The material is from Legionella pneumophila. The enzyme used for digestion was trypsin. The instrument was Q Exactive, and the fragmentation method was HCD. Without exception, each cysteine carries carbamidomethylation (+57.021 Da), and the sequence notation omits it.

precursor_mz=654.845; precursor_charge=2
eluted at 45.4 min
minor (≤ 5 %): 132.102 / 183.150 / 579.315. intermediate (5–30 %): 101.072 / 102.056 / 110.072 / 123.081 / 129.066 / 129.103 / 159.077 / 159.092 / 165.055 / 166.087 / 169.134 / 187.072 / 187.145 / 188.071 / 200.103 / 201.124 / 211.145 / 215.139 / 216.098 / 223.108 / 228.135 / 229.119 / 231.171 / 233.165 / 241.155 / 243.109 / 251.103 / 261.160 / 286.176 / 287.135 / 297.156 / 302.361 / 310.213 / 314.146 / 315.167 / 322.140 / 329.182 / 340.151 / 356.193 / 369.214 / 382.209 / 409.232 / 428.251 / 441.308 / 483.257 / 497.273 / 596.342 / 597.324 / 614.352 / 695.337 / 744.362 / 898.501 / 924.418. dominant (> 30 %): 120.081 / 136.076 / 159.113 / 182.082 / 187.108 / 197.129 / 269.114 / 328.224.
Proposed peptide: SVVTNILNGAASY
Confidence: 0.99
Monoisotopic mass: 1307.6721 Da
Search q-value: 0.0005
Protein match: Ribosome-binding factor A (rbfA, Q5ZRV5)
Organism: Legionella pneumophila
Termini: one end was not made by the enzyme
Order taken from the database: S1-V2, T4-I6, L7-G9
Identified fragments:
182.08  y1
269.11  y2
340.15  y3
695.34  y7
187.11  b2
286.18  b3
614.35  b6
898.50  b9
251.10  y2-H2O
322.14  y3-H2O
369.21  b4-H2O
483.26  b5-H2O
596.34  b6-H2O
597.32  b6-NH3
159.11  a2
101.07  int. GA-CO
129.07  int. GA
159.08  int. AS
200.10  int. GAA
201.12  int. VT
216.10  int. TN
228.14  int. NI
243.11  int. NGA
287.14  int. GAAS
297.16  int. VTN-H2O
314.15  int. NGAA
315.17  int. VTN
329.18  int. TNI
356.19  int. LNGA
428.25  int. VTNI
136.08  imm. Y